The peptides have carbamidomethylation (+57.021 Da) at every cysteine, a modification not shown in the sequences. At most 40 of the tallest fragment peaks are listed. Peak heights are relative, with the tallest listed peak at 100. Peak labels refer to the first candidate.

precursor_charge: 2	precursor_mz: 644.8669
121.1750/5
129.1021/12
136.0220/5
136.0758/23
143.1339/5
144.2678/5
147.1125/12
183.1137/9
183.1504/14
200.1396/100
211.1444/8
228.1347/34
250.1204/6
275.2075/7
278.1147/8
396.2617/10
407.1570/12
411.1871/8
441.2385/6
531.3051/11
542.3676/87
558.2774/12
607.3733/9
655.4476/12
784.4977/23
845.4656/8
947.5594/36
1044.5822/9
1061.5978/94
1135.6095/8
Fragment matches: y1 at 147.1125, y2 at 275.2075, y5 at 542.3676, y6 at 655.4476, y7 at 784.4977, y8 at 947.5594, y9 at 1061.5978, y9^2+ at 531.3051, b2 at 228.1347, y1-H2O at 129.1021, y9-NH3 at 1044.5822, a2 at 200.1396, internal IP-CO at 183.1504, internal IP at 211.1444, internal NY-CO at 250.1204, internal NY at 278.1147, internal PGLK at 396.2617, internal NYE at 407.1570, immonium Y at 136.0758
Candidate: NINYEIPGLKK
Est. probability: 99%
Chemical formula: C59H97N15O17
Theoretical neutral mass: 1287.7187 Da
Error: +0.4 ppm
Intensity explained: 87%
Backbone bonds with an ion: 7 of 10
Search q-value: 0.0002
Residues whose order the peaks leave open: N1-I2, P7-L9

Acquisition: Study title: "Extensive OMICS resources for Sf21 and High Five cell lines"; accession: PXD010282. The study's record names Spodoptera frugiperda and Trichoplusia ni. Recorded for this sample: strain: High Five; material: cells; extract: tryptic peptides, high pH reversed-phase prefractionated; method: MaxQuant Andromeda peak list, HCD FTMS. Digestion protease: trypsin. Fragment peaks have been charge-reduced to 1+ wherever their charge could be determined.